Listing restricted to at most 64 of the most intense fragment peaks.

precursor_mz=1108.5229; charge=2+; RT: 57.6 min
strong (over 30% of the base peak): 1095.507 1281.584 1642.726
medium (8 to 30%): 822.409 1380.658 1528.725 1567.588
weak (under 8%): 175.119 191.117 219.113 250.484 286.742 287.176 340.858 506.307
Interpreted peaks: y1 175.119; a2 191.117; b2 219.113; y4 506.307; y7 822.409; y10 1095.507; y11 1281.584; y12 1380.658
Assignment: AFGQGLDFVWGTDSNDFALR, probability 0.90
Mods: none
Molecular formula: C101H142N26O31
Intensity explained: 73%
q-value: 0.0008
Neutral mass: 2215.031 Da
Order taken from the database: A1-F2, G3-F8, G11-D13, S14-D16, F17-L19

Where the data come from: Sample origin: Polytomella sp. SAG 198.80. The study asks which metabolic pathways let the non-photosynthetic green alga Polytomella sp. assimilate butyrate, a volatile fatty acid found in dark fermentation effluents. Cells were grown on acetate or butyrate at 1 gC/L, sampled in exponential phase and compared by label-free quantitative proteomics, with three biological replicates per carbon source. Experimental condition: strain: SAG 198.80; material: cells; medium: HBP medium with butyrate (1 gC/L); time: exponential growth phase. Protein cleavage by trypsin. Note that the instrument was Q Exactive HF.